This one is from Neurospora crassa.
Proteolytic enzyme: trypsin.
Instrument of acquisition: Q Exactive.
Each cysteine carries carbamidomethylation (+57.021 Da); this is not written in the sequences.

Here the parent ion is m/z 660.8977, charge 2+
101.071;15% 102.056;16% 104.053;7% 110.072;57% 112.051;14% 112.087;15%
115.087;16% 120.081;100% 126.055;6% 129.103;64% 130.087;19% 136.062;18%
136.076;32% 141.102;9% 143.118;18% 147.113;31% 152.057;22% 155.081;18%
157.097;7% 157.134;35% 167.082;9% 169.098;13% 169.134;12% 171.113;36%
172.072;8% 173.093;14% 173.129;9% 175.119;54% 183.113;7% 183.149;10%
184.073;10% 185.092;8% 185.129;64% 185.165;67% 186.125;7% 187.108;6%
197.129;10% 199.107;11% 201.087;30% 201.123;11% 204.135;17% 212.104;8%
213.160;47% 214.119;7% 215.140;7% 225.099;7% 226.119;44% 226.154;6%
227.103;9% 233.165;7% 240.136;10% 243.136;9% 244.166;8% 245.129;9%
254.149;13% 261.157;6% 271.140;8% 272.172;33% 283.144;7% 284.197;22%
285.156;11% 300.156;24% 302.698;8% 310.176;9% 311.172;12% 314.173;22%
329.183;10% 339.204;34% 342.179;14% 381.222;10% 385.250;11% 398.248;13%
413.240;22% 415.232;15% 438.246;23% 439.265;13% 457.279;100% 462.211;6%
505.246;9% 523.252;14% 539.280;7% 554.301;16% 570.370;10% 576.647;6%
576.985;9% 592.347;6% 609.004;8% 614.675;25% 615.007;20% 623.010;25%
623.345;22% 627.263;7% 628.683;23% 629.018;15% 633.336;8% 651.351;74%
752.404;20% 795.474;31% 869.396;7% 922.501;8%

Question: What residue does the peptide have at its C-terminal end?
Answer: K (lysine).

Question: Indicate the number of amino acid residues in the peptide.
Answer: Residue count: 13.

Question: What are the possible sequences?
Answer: LVAELPQIPGVGK
Confidence: very high, 99%

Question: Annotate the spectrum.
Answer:
147.11,y1
204.14,y2
457.28,y5
795.47,y8
213.16,b2
284.20,b3
413.24,b4
129.10,y1-H2O
130.09,y1-NH3
186.13,y2-H2O
187.11,y2-NH3
185.17,a2
101.07,imm(Q)
102.06,imm(E)

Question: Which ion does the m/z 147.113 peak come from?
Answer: m/z 147.113 = y1; the last residue (K), charge 1+.